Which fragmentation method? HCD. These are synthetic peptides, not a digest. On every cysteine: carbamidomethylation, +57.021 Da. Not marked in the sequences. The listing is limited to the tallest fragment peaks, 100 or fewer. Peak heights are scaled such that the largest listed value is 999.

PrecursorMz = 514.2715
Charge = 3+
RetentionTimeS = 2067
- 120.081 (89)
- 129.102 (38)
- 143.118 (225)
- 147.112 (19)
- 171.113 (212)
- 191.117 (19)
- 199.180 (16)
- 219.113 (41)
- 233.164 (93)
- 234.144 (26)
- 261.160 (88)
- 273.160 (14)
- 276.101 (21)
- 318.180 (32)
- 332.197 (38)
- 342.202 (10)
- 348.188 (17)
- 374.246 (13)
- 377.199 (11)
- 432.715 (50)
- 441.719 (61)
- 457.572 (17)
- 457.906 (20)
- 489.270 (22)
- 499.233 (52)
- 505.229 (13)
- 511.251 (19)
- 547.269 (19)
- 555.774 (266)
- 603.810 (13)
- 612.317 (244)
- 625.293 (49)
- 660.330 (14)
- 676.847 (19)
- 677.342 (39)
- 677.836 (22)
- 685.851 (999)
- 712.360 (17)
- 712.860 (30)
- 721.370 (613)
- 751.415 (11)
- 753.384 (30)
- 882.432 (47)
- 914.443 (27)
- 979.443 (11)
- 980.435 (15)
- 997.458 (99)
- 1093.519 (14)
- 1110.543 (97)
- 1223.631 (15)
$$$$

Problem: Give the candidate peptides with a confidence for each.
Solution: VAFLLDEKNYNSK
Confidence in the match: 99%

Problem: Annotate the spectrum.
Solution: 120.08 imm. F, 129.10 y1-H2O, 143.12 a2, 147.11 y1, 171.11 b2, 191.12 AF-CO internal, 219.11 AF internal, 233.16 FL-CO internal, 234.14 y2, 261.16 FL internal, 318.18 b3, 332.20 AFL internal, 342.20 LLD internal, 348.19 y3, 374.25 FLL internal, 377.20 y6^2, 432.72 y7-H2O^2, 441.72 y7^2, 457.57 y11^3, 457.91 y11^3+i, 489.27 FLLD internal, 499.23 y8^2, 511.25 y4, 555.77 y9^2, 603.81 y10-NH3^2, 612.32 y10^2, 625.29 y5, 676.85 y11-H2O^2, 677.34 y11-NH3^2, 685.85 y11^2, 712.36 y12-H2O^2, 712.86 y12-NH3^2, 721.37 y12^2, 753.38 y6, 882.43 y7, 979.44 y8-H2O, 980.44 y8-NH3, 997.46 y8, 1093.52 y9-NH3, 1110.54 y9, 1223.63 y10